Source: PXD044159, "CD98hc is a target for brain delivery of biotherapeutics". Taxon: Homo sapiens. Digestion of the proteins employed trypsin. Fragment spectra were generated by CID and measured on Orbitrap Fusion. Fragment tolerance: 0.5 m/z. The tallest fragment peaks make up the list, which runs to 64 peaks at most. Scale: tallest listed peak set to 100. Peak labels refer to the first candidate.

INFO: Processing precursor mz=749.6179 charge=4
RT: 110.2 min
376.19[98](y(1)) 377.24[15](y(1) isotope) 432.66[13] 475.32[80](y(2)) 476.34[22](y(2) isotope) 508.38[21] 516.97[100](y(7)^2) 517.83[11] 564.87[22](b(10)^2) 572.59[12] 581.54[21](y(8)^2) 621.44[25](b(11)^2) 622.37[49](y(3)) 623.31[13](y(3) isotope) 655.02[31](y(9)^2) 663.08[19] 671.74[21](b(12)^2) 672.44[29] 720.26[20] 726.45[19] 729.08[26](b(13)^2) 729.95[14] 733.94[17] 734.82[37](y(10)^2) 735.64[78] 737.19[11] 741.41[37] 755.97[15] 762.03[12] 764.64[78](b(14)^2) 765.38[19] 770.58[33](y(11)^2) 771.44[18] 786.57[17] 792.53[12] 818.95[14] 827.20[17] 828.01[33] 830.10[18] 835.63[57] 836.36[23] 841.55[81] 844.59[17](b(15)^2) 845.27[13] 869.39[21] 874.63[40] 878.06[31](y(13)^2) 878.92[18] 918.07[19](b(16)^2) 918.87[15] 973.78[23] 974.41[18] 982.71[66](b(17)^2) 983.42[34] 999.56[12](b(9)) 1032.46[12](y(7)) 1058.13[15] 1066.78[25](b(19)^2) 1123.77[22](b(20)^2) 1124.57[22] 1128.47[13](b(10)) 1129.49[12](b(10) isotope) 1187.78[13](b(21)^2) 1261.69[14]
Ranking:
1. AYHEQLSVAEITNAC(cam)FEPANQM(ox)VK(tmt): 0.99
Modifications: carbamidomethylation on C15, oxidation on M22 and a TMT 6/10/11-plex tag on K24; Elemental formula: C127[13C]4H204N33[15N]O42S2; Error: +0.2 ppm; Intensity explained: 51%; Bonds covered: 14 of 23; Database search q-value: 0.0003